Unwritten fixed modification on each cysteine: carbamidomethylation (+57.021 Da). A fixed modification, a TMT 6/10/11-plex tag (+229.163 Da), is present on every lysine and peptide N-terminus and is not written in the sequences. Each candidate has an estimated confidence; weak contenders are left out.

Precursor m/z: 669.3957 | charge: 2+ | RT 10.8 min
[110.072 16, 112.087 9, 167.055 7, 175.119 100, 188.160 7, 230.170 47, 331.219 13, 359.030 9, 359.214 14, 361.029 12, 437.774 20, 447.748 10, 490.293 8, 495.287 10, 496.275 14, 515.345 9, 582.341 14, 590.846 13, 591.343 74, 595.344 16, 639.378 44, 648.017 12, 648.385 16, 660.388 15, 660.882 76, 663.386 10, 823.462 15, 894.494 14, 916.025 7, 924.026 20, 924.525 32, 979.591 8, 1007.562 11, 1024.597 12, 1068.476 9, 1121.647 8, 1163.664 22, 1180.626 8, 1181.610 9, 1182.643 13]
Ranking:
1. EHVVEALRR	0.99
Modifications: only the fixed ones; Formula: C55[13C]4H101N18[15N]O16; Theoretical neutral mass: 1336.7778 Da; Error: -0.7 ppm; Share of listed intensity explained: 56%; Bonds covered: 7 of 8; Source protein: Large ribosomal subunit protein uL16 (RPL10, Q08200); Residues: 141-149; Neutral mass: 1336.777 Da
Labelled peaks: 175.12: y1 | 660.88: parent-NH3^2 | 230.17: tag ion | 1163.66: b8 | 595.34: b3 | 110.07: Imm-H | 823.46: b5 | 660.39: parent-H2O^2 | 582.34: b8^2 | 359.21: b1 | 496.28: b2 | 894.49: b6 | 331.22: y2 | 1007.56: b7 | 495.29: b7-H2O^2 | 447.75: b6^2 | 515.35: y4 | 112.09: Imm-R-NH3 | 490.29: y8^2 | 979.59: y8

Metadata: The sample under study is from Gallus gallus. Recorded for this sample: strain: specific-pathogen-free chicken; material: bursa of Fabricius; fraction: 5. Enzyme used for proteolysis: trypsin. For these measurements the instrument was Q Exactive Plus and fragmentation was done by HCD.